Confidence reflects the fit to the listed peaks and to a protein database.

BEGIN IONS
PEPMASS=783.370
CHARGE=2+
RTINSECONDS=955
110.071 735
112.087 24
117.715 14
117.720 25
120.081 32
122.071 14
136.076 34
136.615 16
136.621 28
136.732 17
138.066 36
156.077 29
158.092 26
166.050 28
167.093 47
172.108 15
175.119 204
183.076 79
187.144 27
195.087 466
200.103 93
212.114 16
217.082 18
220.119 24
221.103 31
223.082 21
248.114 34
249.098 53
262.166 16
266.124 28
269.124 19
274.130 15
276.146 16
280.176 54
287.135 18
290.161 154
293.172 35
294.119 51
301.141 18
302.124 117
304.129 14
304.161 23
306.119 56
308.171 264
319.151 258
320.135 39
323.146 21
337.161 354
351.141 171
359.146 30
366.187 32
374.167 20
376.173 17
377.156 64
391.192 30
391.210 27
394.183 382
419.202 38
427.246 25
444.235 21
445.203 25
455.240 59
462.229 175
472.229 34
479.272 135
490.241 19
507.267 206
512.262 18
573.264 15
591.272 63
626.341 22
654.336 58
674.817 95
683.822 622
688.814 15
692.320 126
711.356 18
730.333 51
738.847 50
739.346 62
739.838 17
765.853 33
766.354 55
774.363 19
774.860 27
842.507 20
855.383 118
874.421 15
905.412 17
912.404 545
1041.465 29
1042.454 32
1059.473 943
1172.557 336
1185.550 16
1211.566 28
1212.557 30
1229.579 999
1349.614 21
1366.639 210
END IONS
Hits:
1. AQHGIFGYTEASER [confident, 99%]
Formula: C68H100N20O23
Intensity explained: 84%
Cleavages seen: 12 of 13
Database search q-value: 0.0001
Protein: cysteine-S-conjugate beta-lyase (Cthe_2800, A3DJ70)
Position in protein: 55-68
Species: Acetivibrio thermocellus
Stretches of unproven order: A1-Q2
Assigned peaks:
  1229.579 y11
  1059.473 y9
  110.071 H immonium
  683.822 y12(2+)
  912.404 y8
  195.087 HG internal
  394.183 b4
  337.161 b3
  1172.557 y10
  308.171 HGI internal
  319.151 b3-H2O
  1366.639 y12
  507.267 b5
  175.119 y1
  462.229 y4
  479.272 a5
  692.320 y6
  855.383 y7
  674.817 y12-H2O(2+)
  200.103 b2
  183.076 b2-NH3
  377.156 b4-NH3
  591.272 y5
  739.346 y13-H2O(2+) isotope
  455.240 HGIF internal
  654.336 b6
  738.847 y13-H2O(2+)
  167.093 HG-CO internal
  320.135 b3-NH3
  136.076 Y immonium
  1042.454 y9-NH3
  120.081 F immonium
  366.187 a4
  1212.557 y11-NH3
  391.192 y3
  1041.465 y9-H2O
  1211.566 y11-H2O
  266.124 QH internal
  774.860 parent-NH3(2+)
  158.092 y1-NH3
  445.203 y4-NH3
  112.087 R-NH3 immonium
  304.161 y2
  626.341 a6
  1349.614 y12-NH3
  323.146 QHG internal
  374.167 y3-NH3
  490.241 b5-NH3
  774.363 parent-H2O(2+)
  287.135 y2-NH3
  217.082 SE internal
  711.356 b7
  376.173 b4-H2O
  874.421 b8
  573.264 y5-H2O
  172.108 a2

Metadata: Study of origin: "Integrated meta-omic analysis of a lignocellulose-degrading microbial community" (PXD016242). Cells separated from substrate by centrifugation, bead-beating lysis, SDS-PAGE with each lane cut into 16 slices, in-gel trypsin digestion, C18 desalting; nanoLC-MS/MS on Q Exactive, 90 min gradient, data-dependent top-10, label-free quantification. Peptides were generated by digestion with trypsin. Recorded with HCD fragmentation (instrument: Q Exactive).